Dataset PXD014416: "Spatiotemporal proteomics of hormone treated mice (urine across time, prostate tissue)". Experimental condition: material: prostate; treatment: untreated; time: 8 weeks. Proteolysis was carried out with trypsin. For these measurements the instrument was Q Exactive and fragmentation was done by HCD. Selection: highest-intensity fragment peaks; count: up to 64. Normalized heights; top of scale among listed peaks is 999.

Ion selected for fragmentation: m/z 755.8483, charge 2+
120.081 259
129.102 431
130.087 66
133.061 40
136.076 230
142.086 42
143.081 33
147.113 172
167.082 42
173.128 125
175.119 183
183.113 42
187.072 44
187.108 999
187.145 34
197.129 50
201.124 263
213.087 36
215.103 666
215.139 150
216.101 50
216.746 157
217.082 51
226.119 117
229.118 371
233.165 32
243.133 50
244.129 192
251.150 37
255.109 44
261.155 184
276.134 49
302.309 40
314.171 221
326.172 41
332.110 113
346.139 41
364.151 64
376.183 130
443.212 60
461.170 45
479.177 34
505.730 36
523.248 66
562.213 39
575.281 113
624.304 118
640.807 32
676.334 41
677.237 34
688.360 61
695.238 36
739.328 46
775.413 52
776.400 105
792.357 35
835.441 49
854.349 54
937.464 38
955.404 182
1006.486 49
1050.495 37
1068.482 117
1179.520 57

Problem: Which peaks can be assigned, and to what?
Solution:
y1: 133.061
y2: 261.155
y3: 376.183
y4: 523.248
y5: 624.304
y6: 739.328
y7: 854.349
y8: 955.404
y9: 1068.482
b2: 215.103
b3: 314.171
b4: 443.212
y2-NH3: 244.129
y10-H2O: 1179.520
a2: 187.108
internal-LT-CO: 187.145
internal-LT-H2O: 197.129
internal-VE-CO: 201.124
internal-LT: 215.139
internal-TD: 217.082
internal-VE: 229.118
internal-EL: 243.133
internal-TDD: 332.110
internal-DTF-H2O: 346.139
internal-DTF: 364.151
internal-DDTF: 479.177
Imm-F: 120.081

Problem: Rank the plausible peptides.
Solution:
* DVVELTDDTFDKN, probability 99%

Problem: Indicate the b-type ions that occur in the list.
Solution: b2, b3 and b4.